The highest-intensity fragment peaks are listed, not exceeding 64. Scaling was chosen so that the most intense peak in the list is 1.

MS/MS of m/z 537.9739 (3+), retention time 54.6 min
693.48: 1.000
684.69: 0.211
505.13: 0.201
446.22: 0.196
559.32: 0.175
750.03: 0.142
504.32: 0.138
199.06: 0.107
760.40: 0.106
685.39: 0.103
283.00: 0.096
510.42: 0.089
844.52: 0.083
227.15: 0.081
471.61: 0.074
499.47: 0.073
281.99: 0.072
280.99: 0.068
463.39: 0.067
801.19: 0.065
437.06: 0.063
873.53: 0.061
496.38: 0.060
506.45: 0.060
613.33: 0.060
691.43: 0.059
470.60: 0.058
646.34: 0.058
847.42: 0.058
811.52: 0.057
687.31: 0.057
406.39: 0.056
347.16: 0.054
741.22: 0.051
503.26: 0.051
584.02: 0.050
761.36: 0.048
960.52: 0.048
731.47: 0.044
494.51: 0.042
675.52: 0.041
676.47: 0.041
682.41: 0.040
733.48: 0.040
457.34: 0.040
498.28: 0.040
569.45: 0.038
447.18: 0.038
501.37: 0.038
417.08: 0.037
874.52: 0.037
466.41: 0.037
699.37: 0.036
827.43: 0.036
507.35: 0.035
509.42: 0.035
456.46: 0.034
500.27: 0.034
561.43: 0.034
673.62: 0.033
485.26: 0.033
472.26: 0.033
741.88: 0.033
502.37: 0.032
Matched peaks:
  347.16 y3 +AEK
  446.22 y4 +V
  559.32 y5 +I
  687.31 y6 +Q
  501.37 y9++ +AEN
  693.48 y12++ +LRN(+0.98)
  750.03 y13++ +I
  227.15 b2 +II
  496.38 b4 +LR
  682.41 b6 +N(+0.98)A
  811.52 b7 +E
  733.48 b13++
  199.06 a2
  684.69 y12-H2O++ or y12-NH3++
  447.18 y4 13C
Putative peptide: IILRN(+0.98)AENQIVAEK
Chance of being right: 0.95
Modifications: deamidation on N5
Molecular formula: C70H122N20O23
Calculated mass: 1610.8992 Da
Share of listed intensity explained: 45%
Cleavages seen: 11 of 13
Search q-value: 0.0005
Source protein: Uncharacterized protein (mhp385, Q600R9)
Taxon: Mesomycoplasma hyopneumoniae
Observed mass: 1610.900 Da

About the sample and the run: Species listed for the study: Mesomycoplasma hyopneumoniae 232 and Mycoplasma feriruminatoris. Conditions of this sample: strain: 232; material: cells; medium: Hayflick medium without glucose with 0.5% sodium pyruvate; time: 48 h growth. Protein cleavage by trypsin. The instrument was LTQ Orbitrap Velos, and the fragmentation method was CID. Fragment masses are of low resolution, good to about 0.5 m/z.